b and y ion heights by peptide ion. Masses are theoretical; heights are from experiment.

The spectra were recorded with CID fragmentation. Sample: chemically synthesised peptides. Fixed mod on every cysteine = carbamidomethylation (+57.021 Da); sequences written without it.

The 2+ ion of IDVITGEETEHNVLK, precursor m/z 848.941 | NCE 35
```
m/z 1256.612 (100.0) y11
m/z 1155.564 (89.4) y10
m/z 969.500 (37.1) y8
m/z 685.352 (29.9) y12(2+)
m/z 840.457 (27.9) y7
m/z 628.810 (23.8) y11(2+)
m/z 610.367 (23.4) y5
m/z 1437.686 (22.6) b13
m/z 1550.770 (20.9) b14
m/z 1098.543 (20.6) y9
m/z 328.187 (19.6) b3
m/z 1224.574 (18.0) b11
m/z 473.308 (14.8) y4
m/z 739.410 (14.8) y6
m/z 1369.696 (13.4) y12
m/z 1338.617 (8.2) b12
m/z 728.383 (6.2) b7
m/z 441.271 (5.7) b4
m/z 542.318 (5.3) b5
m/z 719.346 (4.7) b13(2+)
m/z 578.286 (4.7) y10(2+)
m/z 260.197 (4.3) y2
m/z 1087.515 (4.1) b10
m/z 669.812 (3.6) b12(2+)
m/z 857.425 (3.3) b8
m/z 359.265 (3.2) y3
m/z 958.473 (2.8) b9
m/z 599.340 (2.2) b6
m/z 612.791 (1.7) b11(2+)
m/z 1468.764 (1.7) y13
m/z 549.775 (0.8) y9(2+)
m/z 485.254 (0.8) y8(2+)
m/z 1583.791 (0.3) y14
m/z 420.732 (0.1) y7(2+)
```

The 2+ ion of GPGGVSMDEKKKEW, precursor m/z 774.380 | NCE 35
```
m/z 672.335 (100.0) b13(2+)
m/z 607.814 (71.9) b12(2+)
m/z 697.343 (66.6) y12(2+)
m/z 1180.567 (63.9) y9
m/z 1086.525 (49.7) b11
m/z 847.467 (46.6) y6
m/z 958.430 (40.2) b10
m/z 590.330 (38.3) y4
m/z 668.832 (35.0) y11(2+)
m/z 701.292 (34.2) b8
m/z 1214.620 (32.3) b12
m/z 718.425 (28.1) y5
m/z 462.235 (25.4) y3
m/z 962.494 (21.2) y7
m/z 368.193 (20.6) b5
m/z 830.335 (18.8) b9
m/z 1093.535 (15.2) y8
m/z 745.869 (14.7) y13(2+)
m/z 586.265 (9.4) b7
m/z 640.321 (8.7) y10(2+)
m/z 1393.678 (7.0) y12
m/z 543.766 (5.9) b11(2+)
m/z 269.124 (5.0) b4
m/z 334.140 (5.0) y2
m/z 1279.635 (3.9) y10
m/z 455.225 (2.7) b6
m/z 1336.657 (2.6) y11
m/z 479.719 (1.9) b10(2+)
m/z 547.271 (1.4) y8(2+)
m/z 1343.662 (1.2) b13
```

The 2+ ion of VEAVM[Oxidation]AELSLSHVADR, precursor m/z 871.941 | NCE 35
```
m/z 684.342 (100.0) y6
m/z 884.458 (99.3) y8
m/z 997.543 (87.7) y9
m/z 1197.622 (75.2) y11
m/z 757.885 (70.8) y14(2+)
m/z 597.310 (62.2) y5
m/z 1126.585 (57.7) y10
m/z 797.426 (50.3) y7
m/z 1344.658 (38.3) y12
m/z 1382.698 (38.0) b13
m/z 1568.762 (28.9) b15
m/z 672.832 (27.1) y12(2+)
m/z 722.367 (23.9) y13(2+)
m/z 361.183 (21.9) y3
m/z 746.339 (21.5) b7
m/z 460.251 (17.5) y4
m/z 822.406 (14.2) y15(2+)
m/z 1453.736 (13.0) b14
m/z 1059.539 (11.0) b10
m/z 1283.630 (10.2) b12
m/z 300.155 (9.6) b3
m/z 617.296 (9.2) b6
m/z 1146.571 (6.6) b11
m/z 946.455 (6.0) b9
m/z 691.853 (5.6) b13(2+)
m/z 399.224 (5.4) b4
m/z 1443.726 (4.8) y13
m/z 1514.763 (3.0) y14
m/z 546.259 (2.9) b5
m/z 290.146 (2.5) y2
m/z 599.315 (1.6) y11(2+)
m/z 642.319 (1.5) b12(2+)
m/z 727.371 (1.5) b14(2+)
m/z 499.275 (1.1) y9(2+)
```

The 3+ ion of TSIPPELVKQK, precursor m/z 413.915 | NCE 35
```
m/z 469.787 (100.0) y8(2+)
m/z 526.329 (70.6) y9(2+)
m/z 189.087 (11.8) b2
m/z 569.845 (11.7) y10(2+)
m/z 308.213 (3.7) y5(2+)
m/z 302.171 (3.7) b3
m/z 615.419 (2.4) y5
m/z 147.113 (1.6) y1
m/z 421.261 (1.6) y7(2+)
m/z 399.224 (1.4) b4
m/z 547.316 (1.2) b10(2+)
m/z 502.335 (1.1) y4
m/z 625.319 (1.0) b6
m/z 403.266 (0.9) y3
m/z 496.277 (0.9) b5
m/z 841.514 (0.8) y7
m/z 275.171 (0.8) y2
m/z 483.287 (0.5) b9(2+)
m/z 251.671 (0.3) y4(2+)
m/z 738.403 (0.2) b7
m/z 138.089 (0.1) y2(2+)
m/z 938.567 (0.1) y8
m/z 202.137 (0.1) y3(2+)
m/z 744.461 (0.1) y6
```

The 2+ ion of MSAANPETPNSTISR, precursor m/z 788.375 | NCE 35
```
m/z 1101.553 (100.0) y10
m/z 774.410 (36.5) y7
m/z 1215.596 (14.6) y11
m/z 875.458 (14.5) y8
m/z 475.197 (13.8) b5
m/z 551.280 (6.9) y10(2+)
m/z 802.340 (5.1) b8
m/z 608.302 (5.0) y11(2+)
m/z 1004.501 (4.7) y9
m/z 701.292 (3.7) b7
m/z 476.283 (2.8) y4
m/z 679.339 (2.6) y13(2+)
m/z 361.154 (2.6) b4
m/z 1314.599 (1.9) b13
m/z 1286.634 (1.7) y12
m/z 290.117 (1.7) b3
m/z 563.315 (1.4) y5
m/z 643.820 (1.3) y12(2+)
m/z 262.151 (1.3) y2
m/z 375.235 (1.1) y3
m/z 677.358 (1.0) y6
m/z 572.250 (1.0) b6
m/z 1401.631 (0.9) b14
m/z 1100.468 (0.8) b11
m/z 1013.436 (0.7) b10
m/z 1201.515 (0.6) b12
m/z 1357.671 (0.5) y13
m/z 438.233 (0.3) y8(2+)
m/z 502.754 (0.2) y9(2+)
m/z 899.393 (0.1) b9
```

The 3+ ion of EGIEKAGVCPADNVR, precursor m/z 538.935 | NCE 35
```
m/z 671.309 (100.0) b13(2+)
m/z 671.347 (100.0) y6
m/z 336.177 (44.9) y6(2+)
m/z 416.193 (33.0) y7(2+)
m/z 529.756 (15.1) y10(2+)
m/z 658.325 (12.0) y12(2+)
m/z 503.257 (10.6) y4
m/z 593.803 (9.6) y11(2+)
m/z 472.729 (8.0) b9(2+)
m/z 521.255 (4.7) b10(2+)
m/z 574.294 (4.2) y5
m/z 831.378 (3.9) y7
m/z 494.237 (3.9) y9(2+)
m/z 343.179 (3.3) b7(2+)
m/z 388.230 (2.9) y3
m/z 714.867 (2.7) y13(2+)
m/z 944.451 (2.5) b9
m/z 784.420 (2.0) b8
m/z 743.378 (1.9) y14(2+)
m/z 465.727 (1.9) y8(2+)
m/z 429.198 (1.3) b4
m/z 628.330 (0.9) b6
m/z 930.446 (0.8) y8
m/z 300.155 (0.7) b3
m/z 557.293 (0.7) b5
m/z 175.119 (0.6) y1
m/z 614.287 (0.6) b12(2+)
m/z 556.774 (0.6) b11(2+)
m/z 274.187 (0.5) y2
m/z 187.071 (0.5) b2
m/z 685.352 (0.3) b7
m/z 252.132 (0.3) y4(2+)
m/z 279.150 (0.2) b5(2+)
m/z 287.651 (0.1) y5(2+)
```

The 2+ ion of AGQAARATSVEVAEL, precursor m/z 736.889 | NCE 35
```
m/z 671.341 (100.0) b14(2+)
m/z 913.485 (73.9) b10
m/z 606.820 (40.1) b13(2+)
m/z 1141.596 (35.4) b12
m/z 571.302 (33.4) b12(2+)
m/z 560.293 (26.3) y5
m/z 1042.528 (25.9) b11
m/z 1212.633 (25.0) b13
m/z 727.385 (16.9) b8
m/z 814.417 (10.3) b9
m/z 521.767 (9.9) b11(2+)
m/z 332.182 (7.7) y3
m/z 626.337 (7.0) b7
m/z 431.250 (6.2) y4
m/z 659.361 (5.3) y6
m/z 555.300 (4.2) b6
m/z 261.145 (3.3) y2
m/z 672.859 (2.3) y13(2+)
m/z 847.441 (2.1) y8
m/z 746.393 (2.1) y7
m/z 918.478 (1.6) y9
m/z 1074.579 (1.4) y10
m/z 1145.616 (1.3) y11
m/z 399.199 (1.2) b5
m/z 328.162 (1.2) b4
m/z 457.246 (0.9) b10(2+)
m/z 701.370 (0.7) y14(2+)
m/z 1216.653 (0.7) y12
m/z 257.124 (0.6) b3
m/z 573.312 (0.4) y11(2+)
m/z 1341.676 (0.4) b14
m/z 608.830 (0.4) y12(2+)
m/z 364.196 (0.1) b8(2+)
m/z 1344.712 (0.1) y13
```

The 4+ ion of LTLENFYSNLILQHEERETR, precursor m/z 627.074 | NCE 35
```
m/z 764.385 (100.0) y18(3+)
m/z 561.310 (27.6) y4
m/z 726.691 (23.9) y17(3+)
m/z 683.676 (22.7) y16(3+)
m/z 599.302 (21.7) y9(2+)
m/z 798.068 (20.1) y19(3+)
m/z 655.844 (19.0) y10(2+)
m/z 894.455 (18.1) y14(2+)
m/z 1025.011 (17.0) y16(2+)
m/z 812.924 (16.0) y13(2+)
m/z 596.639 (13.0) y14(3+)
m/z 542.285 (7.8) y13(3+)
m/z 542.760 (7.8) y8(2+)
m/z 967.990 (7.5) y15(2+)
m/z 968.472 (7.5) b8
m/z 215.139 (7.1) b2
m/z 712.386 (5.3) y11(2+)
m/z 769.408 (5.3) y12(2+)
m/z 645.662 (3.2) y15(3+)
m/z 571.309 (2.7) b5
m/z 744.043 (2.5) b18(3+)
m/z 819.396 (2.3) y6
m/z 478.731 (2.2) y7(2+)
m/z 437.565 (2.1) y10(3+)
m/z 457.266 (2.1) b4
m/z 513.274 (2.0) y12(3+)
m/z 718.377 (2.0) b6
m/z 345.680 (1.8) y5(2+)
m/z 475.260 (1.7) y11(3+)
m/z 1082.515 (1.7) b9
m/z 908.467 (1.4) b15(2+)
m/z 405.209 (1.2) y3
m/z 690.353 (1.1) y5
m/z 276.167 (1.1) y2
m/z 1195.599 (1.0) b10
m/z 881.440 (1.0) b7
m/z 281.159 (0.9) y4(2+)
m/z 410.201 (0.9) y6(2+)
m/z 328.223 (0.8) b3
m/z 399.871 (0.6) y9(3+)
m/z 1196.598 (0.5) y19(2+)
m/z 972.989 (0.4) b16(2+)
m/z 1084.513 (0.4) y8
m/z 956.454 (0.3) y7
m/z 1197.597 (0.2) y9
m/z 1308.683 (0.1) b11
m/z 319.490 (0.1) y7(3+)
m/z 1115.561 (0.1) b18(2+)
m/z 203.108 (0.1) y3(2+)
m/z 362.176 (0.1) y8(3+)
m/z 1166.084 (0.1) b19(2+)
```

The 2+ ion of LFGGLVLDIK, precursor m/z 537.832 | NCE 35
```
m/z 814.503 (100.0) y8
m/z 815.466 (42.7) b8
m/z 587.355 (23.5) b6
m/z 587.376 (23.5) y5
m/z 488.287 (21.7) b5
m/z 488.308 (21.7) y4
m/z 261.160 (21.4) b2
m/z 260.197 (9.2) y2
m/z 375.203 (8.3) b4
m/z 375.224 (8.3) y3
m/z 700.439 (8.2) b7
m/z 700.460 (8.2) y6
m/z 961.572 (7.3) y9
m/z 757.482 (5.8) y7
m/z 481.289 (5.6) y9(2+)
m/z 928.550 (3.5) b9
m/z 318.181 (2.3) b3
m/z 407.755 (0.9) y8(2+)
m/z 379.245 (0.4) y7(2+)
m/z 294.192 (0.3) y5(2+)
```

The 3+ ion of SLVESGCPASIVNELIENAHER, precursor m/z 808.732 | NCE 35
```
m/z 998.481 (100.0) y18(2+)
m/z 846.439 (75.5) y15(2+)
m/z 954.965 (64.0) y17(2+)
m/z 733.319 (14.5) b7
m/z 300.192 (9.8) b3
m/z 429.234 (8.9) b4
m/z 516.266 (8.0) b5
m/z 762.394 (7.2) y13(2+)
m/z 573.288 (5.5) b6
m/z 555.781 (4.7) y9(2+)
m/z 755.343 (4.0) y6
m/z 662.336 (3.4) y11(2+)
m/z 626.300 (2.5) y5
m/z 868.427 (2.5) y7
m/z 797.913 (2.1) y14(2+)
m/z 441.220 (1.8) y3
m/z 981.511 (1.6) y8
m/z 1224.597 (1.6) y10
m/z 901.408 (1.5) b9
m/z 1323.665 (1.2) y11
m/z 512.258 (1.1) y4
m/z 612.802 (1.1) y10(2+)
m/z 1110.554 (0.9) y9
m/z 304.162 (0.9) y2
m/z 434.717 (0.8) y7(2+)
m/z 1101.525 (0.7) b11
m/z 1125.539 (0.7) b21(2+)
m/z 491.259 (0.5) y8(2+)
m/z 256.632 (0.4) y4(2+)
m/z 988.440 (0.4) b10
m/z 1436.749 (0.3) y12
m/z 1443.678 (0.3) b14
m/z 830.371 (0.3) b8
m/z 1200.593 (0.3) b12
m/z 378.175 (0.3) y6(2+)
m/z 1523.781 (0.3) y13
m/z 1691.871 (0.2) y15
m/z 1556.762 (0.2) b15
m/z 1169.079 (0.1) y21(2+)
m/z 1798.889 (0.1) b17
m/z 1669.847 (0.1) b16
m/z 1594.818 (0.1) y14
```

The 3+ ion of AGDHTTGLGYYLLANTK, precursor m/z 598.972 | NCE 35
```
m/z 546.325 (100.0) y5
m/z 681.838 (94.6) b13(2+)
m/z 568.754 (87.6) b11(2+)
m/z 625.296 (87.6) b12(2+)
m/z 433.241 (80.2) y4
m/z 659.409 (70.5) y6
m/z 717.357 (66.2) b14(2+)
m/z 362.203 (42.4) y3
m/z 822.472 (42.0) y7
m/z 487.222 (40.4) b10(2+)
m/z 411.740 (23.0) y7(2+)
m/z 973.437 (22.8) b10
m/z 810.374 (16.3) b9
m/z 753.353 (14.0) b8
m/z 774.378 (14.0) b15(2+)
m/z 824.902 (12.6) b16(2+)
m/z 776.412 (12.2) y14(2+)
m/z 1136.501 (11.9) b11
m/z 493.271 (10.2) y8(2+)
m/z 330.208 (6.7) y6(2+)
m/z 578.324 (6.1) y10(2+)
m/z 1249.585 (4.8) b12
m/z 248.160 (4.3) y2
m/z 985.535 (3.6) y8
m/z 521.782 (3.3) y9(2+)
m/z 377.180 (3.2) b8(2+)
m/z 1042.557 (3.1) y9
m/z 583.247 (2.5) b6
m/z 640.269 (2.5) b7
m/z 405.691 (2.3) b9(2+)
m/z 657.359 (1.9) y12(2+)
m/z 381.152 (1.6) b4
m/z 244.093 (1.5) b3
m/z 833.925 (1.5) y15(2+)
m/z 273.666 (1.4) y5(2+)
m/z 707.882 (1.3) y13(2+)
m/z 292.127 (1.1) b6(2+)
m/z 862.436 (0.8) y16(2+)
m/z 191.079 (0.5) b4(2+)
m/z 217.124 (0.4) y4(2+)
m/z 1362.669 (0.2) b13
```

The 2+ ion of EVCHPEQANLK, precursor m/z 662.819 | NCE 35
```
m/z 799.431 (100.0) y7
m/z 548.764 (40.5) y9(2+)
m/z 936.490 (20.7) y8
m/z 526.208 (19.6) b4
m/z 598.298 (10.9) y10(2+)
m/z 468.749 (10.8) y8(2+)
m/z 1178.526 (10.3) b10
m/z 573.336 (7.2) y5
m/z 1065.442 (7.1) b9
m/z 374.240 (5.4) y3
m/z 389.149 (4.7) b3
m/z 445.277 (4.3) y4
m/z 1096.520 (4.3) y9
m/z 951.399 (4.2) b8
m/z 752.303 (3.9) b6
m/z 702.378 (3.6) y6
m/z 589.767 (3.5) b10(2+)
m/z 533.225 (3.4) b9(2+)
m/z 260.197 (2.9) y2
m/z 880.362 (2.7) b7
m/z 623.261 (2.0) b5
m/z 400.219 (1.4) y7(2+)
m/z 229.118 (0.8) b2
m/z 312.134 (0.5) b5(2+)
m/z 1195.589 (0.4) y10
m/z 440.685 (0.4) b7(2+)
m/z 476.203 (0.4) b8(2+)
m/z 287.171 (0.1) y5(2+)
```

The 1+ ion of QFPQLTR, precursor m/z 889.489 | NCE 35
```
m/z 614.330 (100.0) b5
m/z 614.362 (100.0) y5
m/z 715.377 (64.5) b6
m/z 761.430 (33.4) y6
m/z 389.251 (16.2) y3
m/z 501.246 (9.5) b4
m/z 276.134 (8.7) b2
m/z 276.167 (8.7) y2
m/z 373.187 (8.7) b3
m/z 517.309 (3.8) y4
```

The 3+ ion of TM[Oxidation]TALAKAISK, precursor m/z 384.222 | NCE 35
```
m/z 451.787 (100.0) y9(2+)
m/z 525.305 (20.9) y10(2+)
m/z 418.266 (11.5) y4
m/z 249.090 (9.0) b2
m/z 401.263 (7.4) y8(2+)
m/z 365.745 (5.8) y7(2+)
m/z 502.776 (4.1) b10(2+)
m/z 309.203 (3.7) y6(2+)
m/z 617.398 (3.7) y6
m/z 546.361 (3.4) y5
m/z 347.229 (3.4) y3
m/z 234.145 (3.2) y2
m/z 273.684 (2.9) y5(2+)
m/z 730.482 (2.8) y7
m/z 147.113 (2.2) y1
m/z 534.259 (1.4) b5
m/z 459.260 (1.3) b9(2+)
m/z 605.296 (1.3) b6
m/z 421.175 (1.1) b4
m/z 350.138 (1.0) b3
m/z 367.199 (1.0) b7(2+)
m/z 209.637 (0.8) y4(2+)
m/z 804.428 (0.6) b8
m/z 801.519 (0.5) y8
m/z 733.391 (0.2) b7
m/z 917.512 (0.2) b9
m/z 174.118 (0.1) y3(2+)
m/z 902.567 (0.1) y9
m/z 117.576 (0.1) y2(2+)
```